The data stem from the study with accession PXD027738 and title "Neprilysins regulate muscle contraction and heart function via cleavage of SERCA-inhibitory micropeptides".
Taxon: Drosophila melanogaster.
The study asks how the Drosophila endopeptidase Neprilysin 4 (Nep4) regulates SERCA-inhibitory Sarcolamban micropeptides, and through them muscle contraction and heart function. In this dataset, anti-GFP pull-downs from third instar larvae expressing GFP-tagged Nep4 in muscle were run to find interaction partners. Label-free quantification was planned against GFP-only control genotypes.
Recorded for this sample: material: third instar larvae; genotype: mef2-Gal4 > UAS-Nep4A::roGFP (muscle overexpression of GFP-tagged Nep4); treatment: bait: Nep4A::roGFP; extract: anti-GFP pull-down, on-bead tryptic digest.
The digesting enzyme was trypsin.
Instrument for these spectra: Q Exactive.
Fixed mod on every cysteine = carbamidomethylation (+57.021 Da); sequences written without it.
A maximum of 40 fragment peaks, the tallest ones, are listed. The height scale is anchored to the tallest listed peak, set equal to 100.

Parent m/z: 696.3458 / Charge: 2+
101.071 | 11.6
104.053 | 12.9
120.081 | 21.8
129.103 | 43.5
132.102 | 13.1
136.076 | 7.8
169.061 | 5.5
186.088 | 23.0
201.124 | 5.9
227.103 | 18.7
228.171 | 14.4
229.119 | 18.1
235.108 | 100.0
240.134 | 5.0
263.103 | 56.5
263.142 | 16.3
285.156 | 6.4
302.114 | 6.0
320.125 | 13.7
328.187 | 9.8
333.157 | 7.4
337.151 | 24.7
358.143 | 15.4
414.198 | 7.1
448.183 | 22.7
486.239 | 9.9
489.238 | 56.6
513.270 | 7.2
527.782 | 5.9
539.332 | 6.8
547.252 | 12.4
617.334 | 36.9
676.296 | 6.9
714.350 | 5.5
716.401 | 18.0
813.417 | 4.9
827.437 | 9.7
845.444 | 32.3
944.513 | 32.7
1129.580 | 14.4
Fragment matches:
immonium Q 101.07
immonium M 104.05
immonium F 120.08
y1 132.10
GQ internal 186.09
VE-CO internal 201.12
PE internal 227.10
VK internal 228.17
VE internal 229.12
a2 235.11
b2 263.10
y2 263.14
GQV internal 285.16
b3-H2O 302.11
b3 320.13
VEV internal 328.19
FGQ internal 333.16
PEM internal 358.14
GQVE internal 414.20
b4 448.18
KPEM internal 486.24
y4 489.24
y9-H2O++ 527.78
b5 547.25
y5 617.33
b6 676.30
y6 716.40
y7-H2O 827.44
y7 845.44
y8 944.51
Putative peptide: DFGQVEVKPEMI
Assignment confidence: 0.99
Chemical formula: C62H98N14O20S; Error: -2.3 ppm; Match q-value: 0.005; Organism: Drosophila melanogaster; Specificity: one end was not made by the enzyme